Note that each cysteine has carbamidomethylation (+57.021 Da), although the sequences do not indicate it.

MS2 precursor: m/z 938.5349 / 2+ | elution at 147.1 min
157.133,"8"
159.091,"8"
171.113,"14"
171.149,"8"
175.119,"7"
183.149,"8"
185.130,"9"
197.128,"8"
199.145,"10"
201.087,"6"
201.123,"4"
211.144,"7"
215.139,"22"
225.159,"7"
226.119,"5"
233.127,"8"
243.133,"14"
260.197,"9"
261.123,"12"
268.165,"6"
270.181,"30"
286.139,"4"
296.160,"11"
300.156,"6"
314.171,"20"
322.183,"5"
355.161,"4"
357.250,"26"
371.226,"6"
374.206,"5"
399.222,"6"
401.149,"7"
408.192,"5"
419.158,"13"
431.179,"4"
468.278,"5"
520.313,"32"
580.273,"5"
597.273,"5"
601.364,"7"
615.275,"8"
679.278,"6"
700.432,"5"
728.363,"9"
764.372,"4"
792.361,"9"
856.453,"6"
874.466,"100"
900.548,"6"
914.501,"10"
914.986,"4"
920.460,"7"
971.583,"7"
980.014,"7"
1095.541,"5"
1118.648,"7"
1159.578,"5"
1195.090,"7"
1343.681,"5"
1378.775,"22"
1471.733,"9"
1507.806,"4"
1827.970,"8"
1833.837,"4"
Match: GLVVEPYFATVVAAQALK (prob. 99%)
Elemental formula: C89H142N20O24; Theoretical neutral mass: 1875.0506 Da; Intensity explained: 17%; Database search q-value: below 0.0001; Protein: Acyl-CoA dehydrogenase (Rmet_0945, Q1LPU5); Species: Cupriavidus metallidurans; Observed mass: 1875.055 Da; Residues whose order the peaks leave open: G1-L2, P6-Y7, T10-V11, A13-A16, L17-K18
Ion assignments:
y2	260.20
y6	601.36
y7	700.43
y9	900.55
y10	971.58
y11	1118.65
y13	1378.78
y14	1507.81
b2	171.11
b3	270.18

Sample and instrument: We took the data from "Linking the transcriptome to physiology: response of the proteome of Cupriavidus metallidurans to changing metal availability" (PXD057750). The biological material was derived from Cupriavidus metallidurans CH34. Recorded for this sample: medium: Tris-buffered mineral salt medium with sodium gluconate. Cleaved with trypsin. Measured on Orbitrap Exploris 480 (HCD).